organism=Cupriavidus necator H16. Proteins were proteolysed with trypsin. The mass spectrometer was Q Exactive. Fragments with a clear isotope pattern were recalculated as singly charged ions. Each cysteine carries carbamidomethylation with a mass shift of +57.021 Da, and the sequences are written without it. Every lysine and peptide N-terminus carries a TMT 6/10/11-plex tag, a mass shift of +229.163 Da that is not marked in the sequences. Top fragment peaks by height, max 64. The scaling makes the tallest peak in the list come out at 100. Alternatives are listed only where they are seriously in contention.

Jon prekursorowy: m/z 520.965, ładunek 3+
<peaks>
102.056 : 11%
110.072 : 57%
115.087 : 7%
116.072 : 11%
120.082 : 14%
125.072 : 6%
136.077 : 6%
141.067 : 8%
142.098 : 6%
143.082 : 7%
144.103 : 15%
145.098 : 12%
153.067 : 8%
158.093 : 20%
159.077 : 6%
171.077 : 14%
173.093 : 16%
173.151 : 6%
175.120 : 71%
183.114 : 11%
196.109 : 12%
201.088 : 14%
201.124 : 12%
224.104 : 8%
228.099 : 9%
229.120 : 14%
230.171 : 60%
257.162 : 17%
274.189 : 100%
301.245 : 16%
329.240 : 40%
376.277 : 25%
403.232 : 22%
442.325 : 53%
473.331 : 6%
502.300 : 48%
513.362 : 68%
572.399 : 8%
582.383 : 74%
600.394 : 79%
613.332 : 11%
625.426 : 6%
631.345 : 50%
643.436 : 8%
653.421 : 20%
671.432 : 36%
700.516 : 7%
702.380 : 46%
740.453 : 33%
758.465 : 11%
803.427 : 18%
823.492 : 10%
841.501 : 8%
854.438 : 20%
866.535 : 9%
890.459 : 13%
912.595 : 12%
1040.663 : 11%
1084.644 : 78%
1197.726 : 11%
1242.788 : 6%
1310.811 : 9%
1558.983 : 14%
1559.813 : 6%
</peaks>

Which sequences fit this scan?
VLASASTAEVEVR
Posterior probability: 0.99

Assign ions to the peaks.
175.12 (y1 +R); 274.19 (y2 +V); 403.23 (y3 +E); 502.30 (y4 +V); 631.35 (y5 +E); 702.38 (y6 +A); 803.43 (y7 +T); 890.46 (y8 +S); 329.24 (b1 +V); 442.33 (b2 +L); 513.36 (b3 +A); 600.39 (b4 +S); 671.43 (b5 +A); 758.47 (b6 +S); 158.09 (y1-NH3); 257.16 (y2-NH3); 613.33 (y5-H2O); 582.38 (b4-H2O); 653.42 (b5-H2O); 740.45 (b6-H2O); 841.50 (b7-H2O); 301.25 (a1); 572.40 (a4); 643.44 (a5); 141.07 (int. AS-H2O); 145.10 (int. TA-CO); 159.08 (int. AS); 173.09 (int. TA); 201.09 (int. AE); 201.12 (int. EV-CO); 229.12 (int. EV); 102.06 (immonium E); 230.17 (intact tag)

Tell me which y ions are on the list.
y1, y2, y3, y4, y5, y6, y7 and y8.

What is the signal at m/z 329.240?
m/z 329.240 is due to b1, that is, the first residue (V), charge 1+.

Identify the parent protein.
Large ribosomal subunit protein uL18 (rplR, Q0K635), residues 48 to 60.